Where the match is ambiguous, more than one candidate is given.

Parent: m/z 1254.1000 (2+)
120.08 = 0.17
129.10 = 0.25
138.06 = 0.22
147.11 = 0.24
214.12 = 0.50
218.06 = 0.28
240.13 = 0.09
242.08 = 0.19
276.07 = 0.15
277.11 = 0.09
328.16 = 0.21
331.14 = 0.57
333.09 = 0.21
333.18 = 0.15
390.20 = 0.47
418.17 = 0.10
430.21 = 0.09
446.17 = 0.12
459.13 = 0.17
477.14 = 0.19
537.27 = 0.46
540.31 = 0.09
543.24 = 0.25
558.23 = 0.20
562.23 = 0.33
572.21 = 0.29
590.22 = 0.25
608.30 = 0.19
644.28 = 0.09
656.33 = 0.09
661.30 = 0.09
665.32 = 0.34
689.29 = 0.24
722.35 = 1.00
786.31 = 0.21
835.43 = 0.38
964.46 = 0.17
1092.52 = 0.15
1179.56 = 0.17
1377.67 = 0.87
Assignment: GSDC(cam)GIVNVNIPTSGAEIGGAFGGEK picked at isotope +1
Est. probability: 90%
Modified residues: carbamidomethylation on C4
Formula: C105H168N30O39S
Backbone bonds with an ion: 15 of 25
Species: Homo sapiens
Observed mass: 2506.185 Da (M+1 peak)
Residues whose order the peaks leave open: G1-G5, N8-I11, P12-T13, G15-A16, G24-E25
What each peak is:
- y1 +K, 147.11
- y3 +GE, 333.18
- y4 +G, 390.20
- y5 +F, 537.27
- y6 +A, 608.30
- y7 +G, 665.32
- y8 +G, 722.35
- y9 +I, 835.43
- y10 +E, 964.46
- y12 +GA, 1092.52
- y13 +S, 1179.56
- y15 +PT, 1377.67
- b5, 477.14
- b6 +I, 590.22
- b7 +V, 689.29
- y1-18, 129.10
- b3-18, 242.08
- b5-18, 459.13
- b6-18, 572.21
- b8-17, 786.31
- a6, 562.23
- a7, 661.30
- VN internal, 214.12
- C(cam)G internal, 218.06
- DC(cam) internal, 276.07
- NVN internal, 328.16
- C(cam)GI internal, 331.14
- DC(cam)G internal, 333.09
- C(cam)GIV internal, 430.21
- DC(cam)GI internal, 446.17
- PTSGAE internal, 543.24
- imm F, 120.08

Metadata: Derived from Homo sapiens. Recorded for this sample: strain: HUVEC (primary human umbilical vein endothelial cells); material: endothelial cells; treatment: interleukin 1-beta; extract: cytoplasmic fraction; method: Q Exactive, data-dependent acquisition, label-free. Digest: trypsin. The data were collected using HCD fragmentation.